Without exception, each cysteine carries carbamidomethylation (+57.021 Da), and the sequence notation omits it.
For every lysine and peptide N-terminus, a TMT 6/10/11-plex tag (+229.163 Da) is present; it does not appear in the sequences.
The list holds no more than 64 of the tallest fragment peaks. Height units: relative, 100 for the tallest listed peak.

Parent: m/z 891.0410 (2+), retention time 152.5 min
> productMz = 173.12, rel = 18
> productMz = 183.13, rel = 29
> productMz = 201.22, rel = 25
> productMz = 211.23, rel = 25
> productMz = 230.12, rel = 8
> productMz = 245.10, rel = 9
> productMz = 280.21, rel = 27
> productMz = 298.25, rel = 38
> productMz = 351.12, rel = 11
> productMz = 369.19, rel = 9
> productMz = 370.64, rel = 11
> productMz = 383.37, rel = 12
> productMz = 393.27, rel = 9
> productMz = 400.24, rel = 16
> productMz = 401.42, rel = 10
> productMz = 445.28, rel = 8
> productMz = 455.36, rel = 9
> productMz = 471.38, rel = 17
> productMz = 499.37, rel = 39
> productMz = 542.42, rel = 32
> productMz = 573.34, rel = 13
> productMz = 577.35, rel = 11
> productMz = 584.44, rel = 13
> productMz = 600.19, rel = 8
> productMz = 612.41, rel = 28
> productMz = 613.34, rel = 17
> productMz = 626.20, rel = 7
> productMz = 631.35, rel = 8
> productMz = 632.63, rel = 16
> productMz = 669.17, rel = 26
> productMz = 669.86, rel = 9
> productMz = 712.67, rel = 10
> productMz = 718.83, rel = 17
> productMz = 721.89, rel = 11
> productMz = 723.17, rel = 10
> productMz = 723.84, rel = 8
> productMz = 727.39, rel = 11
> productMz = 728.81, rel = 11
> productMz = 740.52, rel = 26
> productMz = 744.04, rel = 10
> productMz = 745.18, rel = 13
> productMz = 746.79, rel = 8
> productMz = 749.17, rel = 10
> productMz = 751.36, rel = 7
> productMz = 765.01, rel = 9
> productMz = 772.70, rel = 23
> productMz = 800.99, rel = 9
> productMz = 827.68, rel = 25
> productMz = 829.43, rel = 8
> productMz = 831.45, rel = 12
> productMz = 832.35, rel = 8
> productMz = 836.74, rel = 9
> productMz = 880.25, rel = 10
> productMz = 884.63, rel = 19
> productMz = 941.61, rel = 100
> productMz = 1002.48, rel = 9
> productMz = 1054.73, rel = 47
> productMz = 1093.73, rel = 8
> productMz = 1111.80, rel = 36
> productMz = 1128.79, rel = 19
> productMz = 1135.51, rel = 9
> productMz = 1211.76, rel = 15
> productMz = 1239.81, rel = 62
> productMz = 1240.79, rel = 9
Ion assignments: y2 = 245.10, b2 = 400.24, y4 = 445.28, a3 = 471.38, b3 = 499.37, y5 = 542.42, a4 = 584.44, b4 = 612.41, y7 = 727.39, b6 = 740.52, b7 = 827.68, b8 = 884.63, b9 = 941.61, b10 = 1054.73, b11-H2O = 1093.73, b11 = 1111.80, a12 = 1211.76, b12 = 1239.81, b12+i = 1240.79
Sequence: VAVLGASGGIGQPLSLL
Reliability: 99%
Next best: n/a
Modifications: only the fixed ones; Elemental formula: C78[13C]4H142N19[15N]O23; Monoisotopic mass: 1780.0661 Da; Precursor error: +0.7 ppm; Bonds covered: 12 of 16; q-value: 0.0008; From protein: Malate dehydrogenase, mitochondrial (MDH2, P40926); Order not fixed by the main ion series: V1-A2, G5-A6, L14-S15

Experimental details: Sample species: Homo sapiens. The protein sample was treated with trypsin for digestion. Instrument: Orbitrap Fusion, HCD. Fragment masses are of low resolution, good to about 0.5 m/z.